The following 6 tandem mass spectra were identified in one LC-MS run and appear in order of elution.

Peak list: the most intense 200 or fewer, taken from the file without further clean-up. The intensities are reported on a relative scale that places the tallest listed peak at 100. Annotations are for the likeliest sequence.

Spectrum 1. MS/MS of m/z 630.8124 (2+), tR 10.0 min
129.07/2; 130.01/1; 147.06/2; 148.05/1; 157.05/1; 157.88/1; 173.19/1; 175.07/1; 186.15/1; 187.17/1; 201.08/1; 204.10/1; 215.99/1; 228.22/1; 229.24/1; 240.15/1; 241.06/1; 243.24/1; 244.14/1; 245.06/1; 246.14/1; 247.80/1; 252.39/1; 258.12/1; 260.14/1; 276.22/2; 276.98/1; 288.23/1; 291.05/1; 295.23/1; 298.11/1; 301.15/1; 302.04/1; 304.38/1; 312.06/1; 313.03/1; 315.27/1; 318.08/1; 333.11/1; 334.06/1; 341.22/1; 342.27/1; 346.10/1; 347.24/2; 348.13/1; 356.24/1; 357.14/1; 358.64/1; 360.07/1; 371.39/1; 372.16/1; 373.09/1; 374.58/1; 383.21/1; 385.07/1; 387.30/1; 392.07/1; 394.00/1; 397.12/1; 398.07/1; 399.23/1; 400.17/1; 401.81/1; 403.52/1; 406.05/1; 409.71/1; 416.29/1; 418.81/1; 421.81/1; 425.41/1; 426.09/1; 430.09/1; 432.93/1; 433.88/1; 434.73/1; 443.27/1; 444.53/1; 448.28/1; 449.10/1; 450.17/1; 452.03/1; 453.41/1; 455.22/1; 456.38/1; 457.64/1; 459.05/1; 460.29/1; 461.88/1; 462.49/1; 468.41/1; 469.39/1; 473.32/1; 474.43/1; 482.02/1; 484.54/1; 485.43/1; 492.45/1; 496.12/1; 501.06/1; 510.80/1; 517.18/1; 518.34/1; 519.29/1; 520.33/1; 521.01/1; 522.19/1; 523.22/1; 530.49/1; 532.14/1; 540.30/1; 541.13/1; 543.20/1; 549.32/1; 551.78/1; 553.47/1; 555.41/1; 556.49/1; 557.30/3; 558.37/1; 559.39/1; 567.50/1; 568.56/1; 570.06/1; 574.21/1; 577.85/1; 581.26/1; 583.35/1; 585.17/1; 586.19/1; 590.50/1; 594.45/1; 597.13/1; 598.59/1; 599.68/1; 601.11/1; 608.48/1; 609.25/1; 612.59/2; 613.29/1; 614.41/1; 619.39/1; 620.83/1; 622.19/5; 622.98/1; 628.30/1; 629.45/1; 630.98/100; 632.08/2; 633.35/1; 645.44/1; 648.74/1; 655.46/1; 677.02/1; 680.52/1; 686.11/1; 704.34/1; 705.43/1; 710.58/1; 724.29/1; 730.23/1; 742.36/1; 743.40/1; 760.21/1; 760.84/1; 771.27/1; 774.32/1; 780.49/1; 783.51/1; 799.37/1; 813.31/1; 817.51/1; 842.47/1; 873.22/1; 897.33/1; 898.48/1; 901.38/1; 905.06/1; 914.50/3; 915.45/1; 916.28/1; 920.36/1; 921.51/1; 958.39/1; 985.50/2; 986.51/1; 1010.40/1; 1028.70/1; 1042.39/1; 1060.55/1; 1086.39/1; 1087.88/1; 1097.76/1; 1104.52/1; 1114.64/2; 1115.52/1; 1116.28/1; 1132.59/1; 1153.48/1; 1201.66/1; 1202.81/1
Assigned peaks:
147.06  y1
276.22  y2
347.24  y3
633.35  y6
704.34  y7
517.18  y10++
1104.52  y11
228.22  b2
341.22  b3
557.30  b5
628.30  b6
742.36  b7
799.37  b8
914.50  b9
985.50  b10
1114.64  b11
258.12  y2-H2O
540.30  b5-NH3
129.07  a1
622.19  p-H2O++
541.13  b5-NH3 iso1
558.37  b5 iso1
705.43  y7 iso1
743.40  b7 iso1
915.45  b9 iso1
986.51  b10 iso1
1115.52  b11 iso1
Call: RALTDANGDAEK (0.99)

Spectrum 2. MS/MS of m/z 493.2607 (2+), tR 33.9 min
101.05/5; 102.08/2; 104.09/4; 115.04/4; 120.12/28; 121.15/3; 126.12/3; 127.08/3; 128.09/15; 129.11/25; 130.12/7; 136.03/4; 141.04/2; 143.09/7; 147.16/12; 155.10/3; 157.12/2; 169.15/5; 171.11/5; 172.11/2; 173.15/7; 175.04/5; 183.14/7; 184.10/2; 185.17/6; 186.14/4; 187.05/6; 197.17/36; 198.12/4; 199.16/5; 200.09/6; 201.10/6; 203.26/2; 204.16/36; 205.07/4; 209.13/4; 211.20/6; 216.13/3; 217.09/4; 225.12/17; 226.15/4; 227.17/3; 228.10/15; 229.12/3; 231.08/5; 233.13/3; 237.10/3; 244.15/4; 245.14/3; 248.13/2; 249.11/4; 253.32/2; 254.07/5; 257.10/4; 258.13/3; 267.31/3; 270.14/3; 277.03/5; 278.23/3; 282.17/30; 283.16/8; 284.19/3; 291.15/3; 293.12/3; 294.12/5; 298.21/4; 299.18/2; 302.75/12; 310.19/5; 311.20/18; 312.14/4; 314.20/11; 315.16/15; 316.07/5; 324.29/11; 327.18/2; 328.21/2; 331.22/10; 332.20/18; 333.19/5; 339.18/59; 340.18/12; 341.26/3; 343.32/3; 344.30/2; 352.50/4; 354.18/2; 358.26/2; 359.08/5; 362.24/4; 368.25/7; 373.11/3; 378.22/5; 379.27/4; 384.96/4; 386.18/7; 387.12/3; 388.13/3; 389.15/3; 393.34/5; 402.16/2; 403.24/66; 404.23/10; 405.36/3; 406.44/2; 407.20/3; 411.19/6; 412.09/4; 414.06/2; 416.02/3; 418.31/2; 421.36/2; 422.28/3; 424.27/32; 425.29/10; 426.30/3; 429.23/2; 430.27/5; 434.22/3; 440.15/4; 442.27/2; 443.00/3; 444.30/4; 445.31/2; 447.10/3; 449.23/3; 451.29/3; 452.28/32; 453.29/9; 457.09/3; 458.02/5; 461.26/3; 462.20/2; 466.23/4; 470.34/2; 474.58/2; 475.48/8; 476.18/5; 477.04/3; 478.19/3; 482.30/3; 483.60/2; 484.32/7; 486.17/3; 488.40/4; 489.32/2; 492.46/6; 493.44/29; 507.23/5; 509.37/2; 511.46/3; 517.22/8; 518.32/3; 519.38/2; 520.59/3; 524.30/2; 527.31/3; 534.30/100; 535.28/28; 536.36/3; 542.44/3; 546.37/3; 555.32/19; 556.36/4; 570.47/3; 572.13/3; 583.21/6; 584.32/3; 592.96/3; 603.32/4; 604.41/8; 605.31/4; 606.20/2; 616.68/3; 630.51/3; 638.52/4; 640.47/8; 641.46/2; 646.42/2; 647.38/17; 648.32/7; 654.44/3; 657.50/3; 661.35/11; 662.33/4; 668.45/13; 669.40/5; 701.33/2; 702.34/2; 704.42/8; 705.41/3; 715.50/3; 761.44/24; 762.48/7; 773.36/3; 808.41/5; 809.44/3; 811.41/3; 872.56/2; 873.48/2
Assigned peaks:
147.16  y1
204.16  y2
332.20  y3
403.24  y4
534.30  y5
647.38  y6
324.29  y6++
704.42  y7
761.44  y8
225.12  b2
282.17  b3
339.18  b4
452.28  b5
129.11  y1-H2O
314.20  y3-H2O
315.16  y3-NH3
517.22  y5-NH3
197.17  a2
311.20  a4
555.32  a6
104.09  imm(M)
404.23  y4 iso1
453.29  b5 iso1
518.32  y5-NH3 iso1
535.28  y5 iso1
648.32  y6 iso1
705.41  y7 iso1
762.48  y8 iso1
Call: [Gln->pyro-Glu]-QIGGLMAQGK (0.99)

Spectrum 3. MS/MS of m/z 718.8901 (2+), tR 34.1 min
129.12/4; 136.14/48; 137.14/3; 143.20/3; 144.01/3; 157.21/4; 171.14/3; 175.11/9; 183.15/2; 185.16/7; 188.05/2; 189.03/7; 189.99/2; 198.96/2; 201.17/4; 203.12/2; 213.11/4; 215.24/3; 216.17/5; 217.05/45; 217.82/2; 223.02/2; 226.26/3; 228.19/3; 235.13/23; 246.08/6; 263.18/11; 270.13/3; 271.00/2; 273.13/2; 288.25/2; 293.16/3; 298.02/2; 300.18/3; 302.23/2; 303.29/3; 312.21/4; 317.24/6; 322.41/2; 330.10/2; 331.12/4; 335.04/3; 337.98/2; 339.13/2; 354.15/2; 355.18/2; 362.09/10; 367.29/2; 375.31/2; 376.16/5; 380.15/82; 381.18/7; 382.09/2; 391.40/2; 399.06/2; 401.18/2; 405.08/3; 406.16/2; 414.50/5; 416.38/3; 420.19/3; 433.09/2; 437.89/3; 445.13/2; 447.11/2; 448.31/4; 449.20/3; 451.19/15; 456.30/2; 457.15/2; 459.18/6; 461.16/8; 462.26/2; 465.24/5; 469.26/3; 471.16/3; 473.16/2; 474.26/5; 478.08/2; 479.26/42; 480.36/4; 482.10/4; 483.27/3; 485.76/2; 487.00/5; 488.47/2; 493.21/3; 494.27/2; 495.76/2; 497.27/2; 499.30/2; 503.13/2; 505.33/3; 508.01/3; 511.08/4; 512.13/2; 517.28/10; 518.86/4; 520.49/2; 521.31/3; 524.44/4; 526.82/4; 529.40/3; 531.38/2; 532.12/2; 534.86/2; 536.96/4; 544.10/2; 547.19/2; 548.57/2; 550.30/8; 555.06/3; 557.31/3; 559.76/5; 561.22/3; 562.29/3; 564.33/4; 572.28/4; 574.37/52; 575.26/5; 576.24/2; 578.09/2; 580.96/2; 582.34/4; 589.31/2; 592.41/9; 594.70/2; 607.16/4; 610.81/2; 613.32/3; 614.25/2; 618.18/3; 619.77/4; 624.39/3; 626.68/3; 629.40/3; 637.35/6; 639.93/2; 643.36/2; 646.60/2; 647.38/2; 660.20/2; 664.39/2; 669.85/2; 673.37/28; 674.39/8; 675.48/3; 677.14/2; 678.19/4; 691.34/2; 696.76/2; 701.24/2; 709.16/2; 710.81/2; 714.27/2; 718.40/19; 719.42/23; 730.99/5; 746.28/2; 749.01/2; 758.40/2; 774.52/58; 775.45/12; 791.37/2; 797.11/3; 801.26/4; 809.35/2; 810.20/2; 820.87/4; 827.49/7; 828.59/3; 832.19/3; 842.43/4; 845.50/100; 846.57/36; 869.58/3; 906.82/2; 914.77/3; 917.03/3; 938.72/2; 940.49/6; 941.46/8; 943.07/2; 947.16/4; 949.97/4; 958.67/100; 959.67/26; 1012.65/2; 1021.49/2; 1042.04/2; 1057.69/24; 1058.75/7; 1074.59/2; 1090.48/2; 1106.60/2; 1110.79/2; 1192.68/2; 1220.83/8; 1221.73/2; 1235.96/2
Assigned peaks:
175.11  y1
317.24  y3
416.38  y4
517.28  y5
574.37  y6
673.37  y7
774.52  y8
845.50  y9
958.67  y10
1057.69  y11
1220.83  y12
217.05  b2
380.15  b3
479.26  b4
592.41  b5
362.09  b3-H2O
451.19  a4
564.33  a5
136.14  imm(Y)
381.18  b3 iso1
480.36  b4 iso1
575.26  y6 iso1
674.39  y7 iso1
775.45  y8 iso1
846.57  y9 iso1
959.67  y10 iso1
1058.75  y11 iso1
1221.73  y12 iso1
Call: SEYVIATVGTVAAR (0.99)

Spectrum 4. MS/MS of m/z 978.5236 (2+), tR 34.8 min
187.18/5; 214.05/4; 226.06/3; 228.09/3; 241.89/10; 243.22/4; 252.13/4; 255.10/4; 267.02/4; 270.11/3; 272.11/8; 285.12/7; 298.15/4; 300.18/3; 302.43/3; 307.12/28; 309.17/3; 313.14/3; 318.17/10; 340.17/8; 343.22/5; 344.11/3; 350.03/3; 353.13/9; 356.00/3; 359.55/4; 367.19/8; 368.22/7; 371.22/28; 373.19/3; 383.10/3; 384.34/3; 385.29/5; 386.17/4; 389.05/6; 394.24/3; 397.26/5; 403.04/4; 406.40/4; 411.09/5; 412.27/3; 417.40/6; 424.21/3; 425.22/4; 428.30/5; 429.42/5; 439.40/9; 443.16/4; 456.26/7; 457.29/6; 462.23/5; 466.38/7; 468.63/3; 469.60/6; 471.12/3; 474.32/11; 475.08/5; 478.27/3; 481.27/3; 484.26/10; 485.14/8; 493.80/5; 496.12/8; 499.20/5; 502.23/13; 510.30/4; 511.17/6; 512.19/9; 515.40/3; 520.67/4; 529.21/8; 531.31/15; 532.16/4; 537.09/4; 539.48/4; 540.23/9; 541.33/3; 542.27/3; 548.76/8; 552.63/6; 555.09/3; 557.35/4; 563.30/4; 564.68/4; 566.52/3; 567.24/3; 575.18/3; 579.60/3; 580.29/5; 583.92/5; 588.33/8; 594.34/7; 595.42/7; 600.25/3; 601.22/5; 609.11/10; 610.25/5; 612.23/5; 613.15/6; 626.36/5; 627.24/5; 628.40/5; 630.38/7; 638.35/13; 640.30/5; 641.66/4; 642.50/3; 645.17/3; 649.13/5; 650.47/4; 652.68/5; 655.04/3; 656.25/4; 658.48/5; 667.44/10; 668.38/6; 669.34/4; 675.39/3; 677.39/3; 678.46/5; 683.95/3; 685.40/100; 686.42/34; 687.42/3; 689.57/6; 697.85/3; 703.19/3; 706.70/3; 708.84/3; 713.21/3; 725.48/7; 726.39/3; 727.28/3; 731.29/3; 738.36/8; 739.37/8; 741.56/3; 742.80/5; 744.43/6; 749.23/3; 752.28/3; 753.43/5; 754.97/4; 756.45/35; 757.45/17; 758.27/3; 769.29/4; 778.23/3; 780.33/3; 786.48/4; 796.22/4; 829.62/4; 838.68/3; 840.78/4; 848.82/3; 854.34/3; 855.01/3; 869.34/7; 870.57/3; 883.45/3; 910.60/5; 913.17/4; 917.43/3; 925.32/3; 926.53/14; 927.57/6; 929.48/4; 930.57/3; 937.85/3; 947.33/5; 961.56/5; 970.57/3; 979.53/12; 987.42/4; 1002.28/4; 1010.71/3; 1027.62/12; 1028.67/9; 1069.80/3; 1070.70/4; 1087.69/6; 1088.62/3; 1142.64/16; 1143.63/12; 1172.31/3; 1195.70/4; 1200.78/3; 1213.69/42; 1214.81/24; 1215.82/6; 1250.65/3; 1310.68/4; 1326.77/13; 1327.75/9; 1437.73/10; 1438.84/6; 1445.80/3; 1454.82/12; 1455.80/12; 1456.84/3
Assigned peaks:
318.17  y3
474.32  y5
531.31  y6
588.33  y7
685.40  y8
756.45  y9
926.53  y11
1027.62  y12
1142.64  y13
1213.69  y14
1326.77  y15
1454.82  y16
187.18  b2
502.23  b5
630.38  b6
1087.69  b11
1200.78  b12
243.22  y2-H2O
667.44  y8-H2O
739.37  y9-NH3
1195.70  y14-H2O
1437.73  y16-NH3
371.22  b4-H2O
484.26  b5-H2O
725.48  b7-H2O
786.48  a8
532.16  y6 iso1
686.42  y8 iso1
757.45  y9 iso1
927.57  y11 iso1
1028.67  y12 iso1
1088.62  b11 iso1
1143.63  y13 iso1
1214.81  y14 iso1
1327.75  y15 iso1
1438.84  y16-NH3 iso1
1455.80  y16 iso1
Call: VSTTIQIADTGIAPGGGVGNK (0.99)

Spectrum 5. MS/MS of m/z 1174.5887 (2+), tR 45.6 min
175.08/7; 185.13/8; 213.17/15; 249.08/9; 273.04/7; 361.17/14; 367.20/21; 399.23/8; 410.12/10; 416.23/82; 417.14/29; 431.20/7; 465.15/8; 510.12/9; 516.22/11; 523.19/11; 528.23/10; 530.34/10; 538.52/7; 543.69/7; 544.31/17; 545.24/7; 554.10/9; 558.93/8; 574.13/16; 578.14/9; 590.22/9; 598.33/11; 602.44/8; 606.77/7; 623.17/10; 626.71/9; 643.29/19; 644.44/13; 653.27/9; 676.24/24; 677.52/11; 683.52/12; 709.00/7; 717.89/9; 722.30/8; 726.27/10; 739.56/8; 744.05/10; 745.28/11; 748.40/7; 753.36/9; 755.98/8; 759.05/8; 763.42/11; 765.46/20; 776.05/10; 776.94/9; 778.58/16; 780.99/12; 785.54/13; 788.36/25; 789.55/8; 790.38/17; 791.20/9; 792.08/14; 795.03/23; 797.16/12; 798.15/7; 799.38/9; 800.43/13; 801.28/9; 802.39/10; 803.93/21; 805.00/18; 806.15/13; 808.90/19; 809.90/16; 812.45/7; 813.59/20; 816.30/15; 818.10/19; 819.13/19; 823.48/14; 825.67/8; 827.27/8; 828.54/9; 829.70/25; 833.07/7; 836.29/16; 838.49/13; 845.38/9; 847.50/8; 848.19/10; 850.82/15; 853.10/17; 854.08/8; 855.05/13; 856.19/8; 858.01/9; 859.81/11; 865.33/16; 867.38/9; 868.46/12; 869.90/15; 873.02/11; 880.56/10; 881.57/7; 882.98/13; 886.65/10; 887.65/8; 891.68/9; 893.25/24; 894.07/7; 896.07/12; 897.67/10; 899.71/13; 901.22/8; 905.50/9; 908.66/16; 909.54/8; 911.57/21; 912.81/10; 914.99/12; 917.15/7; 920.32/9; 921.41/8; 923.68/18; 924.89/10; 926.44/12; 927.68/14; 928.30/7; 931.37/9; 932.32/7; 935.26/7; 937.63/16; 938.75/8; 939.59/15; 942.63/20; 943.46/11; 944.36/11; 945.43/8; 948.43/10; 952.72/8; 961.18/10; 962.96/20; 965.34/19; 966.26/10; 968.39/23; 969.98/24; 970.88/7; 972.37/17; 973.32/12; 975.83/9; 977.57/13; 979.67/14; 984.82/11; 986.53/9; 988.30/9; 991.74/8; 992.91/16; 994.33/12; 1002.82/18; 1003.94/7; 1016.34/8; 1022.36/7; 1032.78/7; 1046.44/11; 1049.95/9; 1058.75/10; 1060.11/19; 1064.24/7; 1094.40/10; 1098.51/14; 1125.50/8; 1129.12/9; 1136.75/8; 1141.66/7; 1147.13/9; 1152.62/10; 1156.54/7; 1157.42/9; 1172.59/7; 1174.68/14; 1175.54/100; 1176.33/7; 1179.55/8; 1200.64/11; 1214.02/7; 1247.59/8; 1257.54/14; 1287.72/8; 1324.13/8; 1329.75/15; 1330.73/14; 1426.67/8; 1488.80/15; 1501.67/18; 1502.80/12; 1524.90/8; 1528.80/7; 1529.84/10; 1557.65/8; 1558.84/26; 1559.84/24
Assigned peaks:
175.08  y1
416.23  y4
643.29  y6
829.70  y8
1329.75  y13
1558.84  y16
213.17  b2
677.52  b6
790.38  b7
847.50  b8
185.13  a2
544.31  y5 or b5-H2O
1501.67  y15 or b15-H2O
417.14  y4 iso1
791.20  b7 iso1
1330.73  y13 iso1
1559.84  y16 iso1
Call: LVFTTDLGGDGTIDNSVVQPGSR (0.99)

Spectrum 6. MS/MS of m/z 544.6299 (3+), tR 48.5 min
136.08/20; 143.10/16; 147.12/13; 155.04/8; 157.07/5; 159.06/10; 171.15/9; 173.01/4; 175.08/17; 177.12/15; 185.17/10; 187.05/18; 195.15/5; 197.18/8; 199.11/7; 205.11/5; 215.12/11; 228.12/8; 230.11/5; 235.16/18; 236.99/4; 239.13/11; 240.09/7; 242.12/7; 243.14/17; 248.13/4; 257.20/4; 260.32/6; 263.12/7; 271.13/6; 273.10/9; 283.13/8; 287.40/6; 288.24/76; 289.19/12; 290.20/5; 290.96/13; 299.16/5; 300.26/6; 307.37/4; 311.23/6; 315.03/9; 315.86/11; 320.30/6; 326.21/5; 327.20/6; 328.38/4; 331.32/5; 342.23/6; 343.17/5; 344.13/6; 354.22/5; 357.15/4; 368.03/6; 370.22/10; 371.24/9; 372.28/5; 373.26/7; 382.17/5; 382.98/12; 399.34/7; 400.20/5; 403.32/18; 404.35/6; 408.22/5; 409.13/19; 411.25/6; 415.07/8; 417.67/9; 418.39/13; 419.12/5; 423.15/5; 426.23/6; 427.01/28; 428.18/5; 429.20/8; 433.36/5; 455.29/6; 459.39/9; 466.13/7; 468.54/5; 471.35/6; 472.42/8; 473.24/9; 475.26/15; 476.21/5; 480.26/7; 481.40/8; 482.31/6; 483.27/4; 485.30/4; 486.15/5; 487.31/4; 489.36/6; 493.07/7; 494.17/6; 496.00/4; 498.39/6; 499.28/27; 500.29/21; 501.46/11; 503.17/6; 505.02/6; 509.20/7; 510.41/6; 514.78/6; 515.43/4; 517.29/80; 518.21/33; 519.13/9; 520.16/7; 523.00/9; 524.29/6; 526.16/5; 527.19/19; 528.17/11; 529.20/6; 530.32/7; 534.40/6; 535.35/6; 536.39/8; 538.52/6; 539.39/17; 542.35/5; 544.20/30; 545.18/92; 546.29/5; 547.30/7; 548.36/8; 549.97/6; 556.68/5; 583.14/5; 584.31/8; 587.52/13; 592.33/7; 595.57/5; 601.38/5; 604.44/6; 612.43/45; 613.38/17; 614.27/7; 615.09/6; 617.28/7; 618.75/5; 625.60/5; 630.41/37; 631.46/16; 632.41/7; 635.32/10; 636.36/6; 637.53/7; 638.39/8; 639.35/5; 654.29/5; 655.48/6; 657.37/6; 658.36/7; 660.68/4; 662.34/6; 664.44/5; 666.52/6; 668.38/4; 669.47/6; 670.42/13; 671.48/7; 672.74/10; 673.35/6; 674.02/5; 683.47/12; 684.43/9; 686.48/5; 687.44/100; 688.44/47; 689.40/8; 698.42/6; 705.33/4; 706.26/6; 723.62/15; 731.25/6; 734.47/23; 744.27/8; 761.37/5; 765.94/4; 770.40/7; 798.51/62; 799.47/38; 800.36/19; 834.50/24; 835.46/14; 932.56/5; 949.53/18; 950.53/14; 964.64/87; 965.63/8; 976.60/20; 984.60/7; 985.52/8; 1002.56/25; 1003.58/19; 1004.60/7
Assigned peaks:
175.08  y1
288.24  y2
403.32  y3
517.29  y4
630.41  y5
315.86  y5++
687.44  y6
834.50  y7
417.67  y7++
949.53  y8
475.26  y8++
257.20  b2
370.22  b3
612.43  b5
683.47  b6
798.51  b7
473.24  b8++
1002.56  b9
670.42  y6-NH3
499.28  b4 or y4-H2O
404.35  y3 iso1
518.21  y4 iso1
631.46  y5 iso1
671.48  y6-NH3 iso1
799.47  b7 iso1
835.46  y7 iso1
950.53  y8 iso1
1003.58  b9 iso1
Call: KQIEIADFGLNDLR (0.99)

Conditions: Experimental condition: organism: Ruminiclostridium cellulolyticum + Desulfovibrio vulgaris + Methanospirillum hungatei + Methanosaeta concilii; strain: H10 + Hildenborough + JF-1 + GP6; material: cells (quad-culture cell pellet); medium: modified VM medium with 10 g/L cellulose. Digestion of the proteins employed trypsin. Acquisition details: instrument LTQ Orbitrap Elite, fragmentation HCD. MS2 resolution: low (0.5 m/z tolerance).